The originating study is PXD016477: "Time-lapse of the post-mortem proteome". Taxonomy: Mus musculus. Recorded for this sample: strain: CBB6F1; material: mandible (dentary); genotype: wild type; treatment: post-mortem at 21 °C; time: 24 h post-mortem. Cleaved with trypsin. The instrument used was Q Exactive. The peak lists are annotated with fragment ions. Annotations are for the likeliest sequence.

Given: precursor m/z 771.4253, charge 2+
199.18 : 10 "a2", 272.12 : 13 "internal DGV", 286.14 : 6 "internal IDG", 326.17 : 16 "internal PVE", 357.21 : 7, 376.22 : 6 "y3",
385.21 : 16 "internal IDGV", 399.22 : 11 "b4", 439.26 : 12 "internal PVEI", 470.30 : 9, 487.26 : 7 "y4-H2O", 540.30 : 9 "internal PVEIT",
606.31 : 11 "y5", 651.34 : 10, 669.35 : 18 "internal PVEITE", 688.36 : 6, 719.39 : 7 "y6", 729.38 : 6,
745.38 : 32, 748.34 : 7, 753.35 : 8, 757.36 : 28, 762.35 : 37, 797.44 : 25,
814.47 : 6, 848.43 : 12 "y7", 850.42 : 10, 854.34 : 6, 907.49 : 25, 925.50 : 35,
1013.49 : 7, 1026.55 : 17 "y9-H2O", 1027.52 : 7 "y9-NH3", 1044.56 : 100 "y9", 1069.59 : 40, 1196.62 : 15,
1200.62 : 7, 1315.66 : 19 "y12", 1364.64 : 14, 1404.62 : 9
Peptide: IIDGVPVEITEKQT [near certain, 99%]
Modifications: none
Molecular formula: C68H116N16O24
Theoretical neutral mass: 1540.8348 Da
Mass error: +0.8 ppm
Share of listed intensity explained: 46%
Cleavages seen: 7 of 13
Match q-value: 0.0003
Organism: Mus musculus
Observed mass: 1540.836 Da
Specificity: one end was not made by the enzyme